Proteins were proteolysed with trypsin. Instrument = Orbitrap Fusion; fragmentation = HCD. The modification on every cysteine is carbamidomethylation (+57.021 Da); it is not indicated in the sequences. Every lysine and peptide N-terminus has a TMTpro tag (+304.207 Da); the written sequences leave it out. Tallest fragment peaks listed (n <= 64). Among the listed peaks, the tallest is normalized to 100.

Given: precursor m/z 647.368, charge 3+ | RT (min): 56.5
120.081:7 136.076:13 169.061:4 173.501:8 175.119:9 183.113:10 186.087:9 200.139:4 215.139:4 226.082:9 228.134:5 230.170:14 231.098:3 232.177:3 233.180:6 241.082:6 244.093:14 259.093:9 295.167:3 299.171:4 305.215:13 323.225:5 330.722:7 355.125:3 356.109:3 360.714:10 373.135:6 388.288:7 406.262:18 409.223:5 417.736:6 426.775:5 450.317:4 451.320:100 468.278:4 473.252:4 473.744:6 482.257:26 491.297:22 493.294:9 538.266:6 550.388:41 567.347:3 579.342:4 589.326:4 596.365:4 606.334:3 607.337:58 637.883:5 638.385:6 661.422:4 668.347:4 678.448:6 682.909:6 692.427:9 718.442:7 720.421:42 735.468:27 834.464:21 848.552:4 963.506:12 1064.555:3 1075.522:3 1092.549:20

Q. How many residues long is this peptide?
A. Number of residues: 12.

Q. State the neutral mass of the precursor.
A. 1939.082 Da, from (m/z − 1.00728) × 3.

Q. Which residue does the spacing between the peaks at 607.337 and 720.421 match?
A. They sit 113.084 apart, and that matches leucine or isoleucine (L/I) (residue mass 113.084).

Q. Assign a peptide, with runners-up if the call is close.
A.
1) TSNLNEELGQVK | confident, 99%

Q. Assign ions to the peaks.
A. {"451.32": "y1", "607.34": "b3", "720.42": "b4", "550.39": "y2", "735.47": "y4", "834.46": "b5", "1092.55": "b7", "406.26": "b1", "244.09": "int(NE)", "305.22": "tag ion", "963.51": "b6", "692.43": "a4", "259.09": "int(EE)", "226.08": "int(NE-H2O)", "493.29": "b2", "186.09": "int(GQ)", "718.44": "y4-NH3", "241.08": "int(EE-H2O)", "678.45": "y3", "373.14": "int(NEE)", "228.13": "int(NL)", "589.33": "b3-H2O", "299.17": "int(LGQ)", "848.55": "y5", "661.42": "y3-NH3", "200.14": "int(NL-CO)", "579.34": "a3", "1075.52": "b7-NH3", "355.13": "int(NEE-H2O)", "231.10": "int(EE-CO)", "1064.56": "a7"}

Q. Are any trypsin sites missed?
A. Zero.